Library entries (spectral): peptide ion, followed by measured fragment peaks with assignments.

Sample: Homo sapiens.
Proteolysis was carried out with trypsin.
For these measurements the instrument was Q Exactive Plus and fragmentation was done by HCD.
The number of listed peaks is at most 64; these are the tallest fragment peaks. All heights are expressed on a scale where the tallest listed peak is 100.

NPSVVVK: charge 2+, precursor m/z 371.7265
101.060;4 110.072;2 111.044;9 120.081;3 127.087;2 129.054;7 129.102;50 [y1-H2O] 130.086;50 [y1-NH3]
147.065;3 147.113;95 [y1] 149.578;2 154.743;2 157.097;3 159.113;4 167.081;4 171.112;3
171.149;3 175.119;7 183.150;2 184.108;10 [a2] 185.092;6 187.108;3 195.077;13 [b2-NH3] 199.144;7
212.103;4 [b2] 228.172;6 [y2-H2O] 244.164;2 246.181;70 [y2] 264.096;2 265.081;21 266.150;2 [int(PSV-H2O)] 268.977;10
284.160;10 [int(PSV)] 285.009;100 286.176;11 [int(SVV)] 294.144;30 299.061;9 303.019;10 314.671;3 314.705;51 [y6²⁺]
322.138;8 333.202;3 345.250;32 [y3] 354.211;2 354.700;75 355.070;74 355.238;3 362.723;2 [prec-H2O²⁺]
364.150;3 383.230;13 [int(PSVV)] 393.210;7 421.208;30 435.222;3 444.317;10 [y4] 458.270;3 463.218;18
482.297;3 [int(PSVVV)] 512.414;2 514.942;2 520.278;2 531.350;28 [y5] 541.329;3 562.287;10 628.399;12 [y6]
Chance of being right: 99%

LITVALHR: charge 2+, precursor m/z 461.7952
101.071;14 102.055;9 110.071;21 [Imm-H] 112.087;4 [Imm-R-NH3] 120.081;57 128.106;8 129.102;35 130.086;12
131.117;10 136.075;35 143.118;12 147.113;20 155.117;4 158.092;13 [y1-NH3] 171.112;9 173.128;100
175.119;71 [y1] 181.096;7 183.112;7 185.164;16 187.143;7 197.127;8 199.180;55 [a2] 201.123;50
215.138;16 217.099;6 223.107;3 227.175;13 [b2] 232.139;9 233.165;23 242.149;3 243.133;6
261.158;8 262.138;3 271.175;21 272.171;14 278.151;8 310.211;7 [b3-H2O] 312.176;10 [y2] 340.706;14
359.026;9 388.221;7 389.219;11 425.260;8 [y3] 430.752;14 496.235;3 496.297;20 [y4] 550.281;9
583.361;11 595.370;11 [y5] 608.314;23 666.311;7 680.410;19 693.376;7 695.309;3 696.301;4
696.414;65 [y6] 721.396;50 730.365;4 778.398;3 808.386;20 822.450;4 879.437;4 880.434;8
Chance of being right: 99%

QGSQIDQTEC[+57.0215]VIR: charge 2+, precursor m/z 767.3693
101.071;19 [a1] 110.072;11 113.386;5 120.081;14 129.102;39 130.087;5 136.076;48 147.113;8
158.092;6 [a2] 159.092;6 168.077;8 [b2-H2O] 169.061;4 [b2-NH3] 175.119;44 [y1] 186.087;7 [b2] 197.128;5 198.087;18 [int(SQ-H2O)]
216.098;24 [int(SQ)] 234.932;4 235.144;7 240.133;4 249.159;43 255.109;26 [b3-H2O] 256.091;11 [b3-NH3] 263.140;4
273.119;26 [b3] 277.155;50 288.202;7 [y2] 310.176;5 327.144;5 338.184;4 341.179;4 345.145;5
366.138;21 376.220;5 383.167;12 [b4-H2O] 384.151;34 [b4-NH3] 387.270;6 [y3] 401.176;6 [b4] 434.206;5 449.189;13
469.241;4 497.233;12 [b5-NH3] 547.301;20 [y4] 611.278;5 [b6-H2O] 665.259;6 676.344;7 [y5] 749.352;15 749.840;6
750.336;7 758.365;69 [prec-H2O²⁺] 777.393;33 [y6] 780.293;7 811.426;4 881.352;5 888.423;15 [y7-NH3] 905.448;33 [y7]
995.381;19 1020.477;100 [y8] 1079.486;4 1133.549;31 1158.446;30 1257.517;7 1261.619;11 [y10] 1317.403;4
Chance of being right: 99%